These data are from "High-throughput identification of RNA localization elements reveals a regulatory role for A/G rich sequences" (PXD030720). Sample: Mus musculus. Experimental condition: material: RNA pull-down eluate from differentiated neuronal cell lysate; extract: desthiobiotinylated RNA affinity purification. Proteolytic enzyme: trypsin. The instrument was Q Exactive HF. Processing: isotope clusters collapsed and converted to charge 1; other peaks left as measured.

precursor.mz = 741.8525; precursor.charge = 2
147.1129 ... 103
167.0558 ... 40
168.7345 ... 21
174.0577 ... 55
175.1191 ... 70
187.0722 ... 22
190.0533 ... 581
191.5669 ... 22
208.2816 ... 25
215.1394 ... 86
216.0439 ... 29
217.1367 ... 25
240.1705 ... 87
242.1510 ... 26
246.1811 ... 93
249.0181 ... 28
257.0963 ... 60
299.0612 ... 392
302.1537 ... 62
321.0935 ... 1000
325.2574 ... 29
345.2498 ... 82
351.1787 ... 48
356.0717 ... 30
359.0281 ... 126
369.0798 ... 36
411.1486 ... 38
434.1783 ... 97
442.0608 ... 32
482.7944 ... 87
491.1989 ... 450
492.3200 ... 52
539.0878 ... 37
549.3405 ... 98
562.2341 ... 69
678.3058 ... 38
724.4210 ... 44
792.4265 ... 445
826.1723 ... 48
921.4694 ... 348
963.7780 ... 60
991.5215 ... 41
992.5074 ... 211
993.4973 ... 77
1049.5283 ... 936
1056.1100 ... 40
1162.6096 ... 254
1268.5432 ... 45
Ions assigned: y1 at 147.1129 | int. EG at 187.0722 | b1 at 190.0533 | int. LGA at 242.1510 | y2 at 246.1811 | b2-CH4SO at 257.0963 | int. MLG at 302.1537 | b2 at 321.0935 | y3 at 345.2498 | b3 at 434.1783 | b4 at 491.1989 | y4 at 492.3200 | y5 at 549.3405 | b5 at 562.2341 | y8 at 792.4265 | y9 at 921.4694 | y10 at 992.5074 | y11 at 1049.5283 | y12 at 1162.6096
Putative peptide: [Acetyl]-M[Oxidation]MLGAEGGEGFVVK, probability 75%; alternatively [Acetyl]-MM[Oxidation]LGAEGGEGFVVK, probability 25%
Too few site-determining ions to place the modification firmly.
Protein's organism: Mus musculus
Observed mass: 1481.690 Da